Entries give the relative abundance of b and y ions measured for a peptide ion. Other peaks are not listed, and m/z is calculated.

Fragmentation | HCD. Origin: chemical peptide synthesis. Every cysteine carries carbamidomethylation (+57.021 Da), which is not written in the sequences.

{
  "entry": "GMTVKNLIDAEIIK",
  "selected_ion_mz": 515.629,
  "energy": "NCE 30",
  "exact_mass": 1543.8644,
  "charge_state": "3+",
  "peaks": [[147.113, 35, "y1"], [189.069, 12, "b2"], [260.197, 33, "y2"], [373.281, 13, "y3"], [502.324, 4, "y4"], [573.361, 18, "y5"], [578.850, 18, "y10(2+)"], [628.385, 4, "y11(2+)"], [631.323, 14, "b6"], [678.909, 18, "y12(2+)"], [688.388, 100, "y6"], [744.407, 42, "b7"], [801.472, 12, "y7"]]
}

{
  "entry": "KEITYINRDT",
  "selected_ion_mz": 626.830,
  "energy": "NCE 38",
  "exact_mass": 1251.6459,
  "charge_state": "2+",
  "peaks": [[120.066, 21, "y1"], [258.145, 19, "b2"], [371.229, 17, "b3"], [391.194, 10, "y3"], [391.196, 10, "y6(2+)"], [505.237, 20, "y4"], [618.321, 39, "y5"], [781.384, 73, "y6"], [882.432, 100, "y7"], [995.516, 84, "y8"], [1124.558, 58, "y9"]]
}

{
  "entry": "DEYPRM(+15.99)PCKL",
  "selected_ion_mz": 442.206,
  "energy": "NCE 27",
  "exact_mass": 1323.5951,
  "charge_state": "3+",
  "peaks": [[132.102, 4, "y1"], [245.077, 34, "b2"], [259.144, 1, "y4(2+)"], [260.197, 4, "y2"], [408.140, 2, "b3"], [410.712, 3, "y6(2+)"], [420.228, 1, "y3"], [459.238, 100, "y7(2+)"], [517.280, 5, "y4"], [540.770, 93, "y8(2+)"], [605.291, 5, "y9(2+)"], [664.316, 2, "y5"], [820.417, 1, "y6"], [917.470, 1, "y7"]]
}

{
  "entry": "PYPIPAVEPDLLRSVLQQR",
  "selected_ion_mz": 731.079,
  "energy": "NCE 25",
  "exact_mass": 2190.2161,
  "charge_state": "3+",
  "peaks": [[175.119, 1, "y1"], [261.123, 42, "b2"], [358.176, 12, "b3"], [471.260, 19, "b4"], [556.849, 3, "y9(2+)"], [568.313, 1, "b5"], [639.350, 1, "b6"], [662.888, 3, "y11(2+)"], [727.410, 2, "y12(2+)"], [731.409, 62, "b13(2+)"], [738.419, 1, "b7"], [776.944, 2, "y13(2+)"], [812.462, 2, "y14(2+)"], [860.989, 100, "y15(2+)"], [867.461, 1, "b8"], [917.531, 4, "y16(2+)"], [966.057, 68, "y17(2+)"], [1047.589, 1, "y18(2+)"], [1112.690, 1, "y9"]]
}

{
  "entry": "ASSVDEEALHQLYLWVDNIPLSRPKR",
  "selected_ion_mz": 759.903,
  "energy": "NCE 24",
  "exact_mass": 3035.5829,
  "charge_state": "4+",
  "peaks": [[159.076, 34, "b2"], [175.119, 7, "y1"], [246.108, 6, "b3"], [345.177, 7, "b4"], [427.272, 5, "y7(2+)"], [432.258, 1, "y11(3+)"], [460.204, 6, "b5"], [483.814, 2, "y8(2+)"], [494.284, 16, "y12(3+)"], [520.238, 1, "b10(2+)"], [531.979, 11, "y13(3+)"], [540.835, 13, "y9(2+)"], [584.267, 8, "b11(2+)"], [586.333, 5, "y14(3+)"], [589.246, 1, "b6"], [598.349, 44, "y10(2+)"], [624.028, 1, "y15(3+)"], [640.810, 11, "b12(2+)"], [647.883, 59, "y11(2+)"], [712.401, 12, "y17(3+)"], [718.289, 1, "b7"], [722.341, 10, "b13(2+)"], [740.923, 85, "y12(2+)"], [750.095, 7, "y18(3+)"], [773.774, 11, "y19(3+)"], [778.883, 7, "b14(2+)"], [789.326, 1, "b8"], [797.465, 48, "y13(2+)"], [816.789, 15, "y20(3+)"], [859.803, 21, "y21(3+)"], [871.923, 3, "b15(2+)"], [878.996, 29, "y14(2+)"], [898.145, 100, "y22(3+)"], [921.457, 2, "b16(2+)"], [931.168, 32, "y23(3+)"], [935.539, 5, "y15(2+)"], [954.831, 6, "b25(3+)"], [960.179, 67, "y24(3+)"], [989.189, 12, "y25(3+)"], [999.568, 4, "y16(2+)"], [1068.097, 4, "y17(2+)"], [1124.639, 1, "y18(2+)"], [1167.528, 2, "b11"], [1280.612, 4, "b12"], [1443.675, 3, "b13"], [1556.759, 3, "b14"]]
}

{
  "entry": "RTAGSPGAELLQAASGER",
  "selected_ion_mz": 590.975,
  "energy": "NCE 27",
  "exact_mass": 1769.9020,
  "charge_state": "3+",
  "peaks": [[175.119, 7, "y1"], [304.162, 2, "y2"], [314.164, 2, "b7(2+)"], [349.683, 8, "b8(2+)"], [359.678, 7, "y7(2+)"], [361.183, 16, "y3"], [414.204, 31, "b9(2+)"], [416.220, 8, "y8(2+)"], [448.215, 33, "y4"], [470.746, 52, "b10(2+)"], [472.762, 2, "y9(2+)"], [473.247, 16, "b5"], [519.252, 57, "y5"], [527.288, 23, "b11(2+)"], [590.289, 87, "y6"], [626.836, 24, "b13(2+)"], [627.321, 21, "b7"], [649.839, 2, "y13(2+)"], [662.354, 4, "b14(2+)"], [698.358, 18, "b8"], [705.870, 1, "b15(2+)"], [718.348, 100, "y7"], [807.908, 2, "y17(2+)"], [827.401, 92, "b9"], [831.432, 38, "y8"], [940.485, 63, "b10"], [944.516, 7, "y9"], [1053.569, 19, "b11"], [1073.559, 2, "y10"], [1181.627, 1, "b12"]]
}

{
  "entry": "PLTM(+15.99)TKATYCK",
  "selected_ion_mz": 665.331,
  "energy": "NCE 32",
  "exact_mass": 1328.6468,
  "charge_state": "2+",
  "peaks": [[147.113, 43, "y1"], [211.144, 85, "b2"], [307.143, 83, "y2"], [312.192, 23, "b3"], [470.207, 40, "y3"], [560.262, 100, "y9(2+)"], [571.254, 26, "y4"], [616.804, 46, "y10(2+)"], [642.292, 39, "y5"], [770.387, 25, "y6"], [871.434, 60, "y7"], [1018.470, 20, "y8"], [1119.517, 73, "y9"]]
}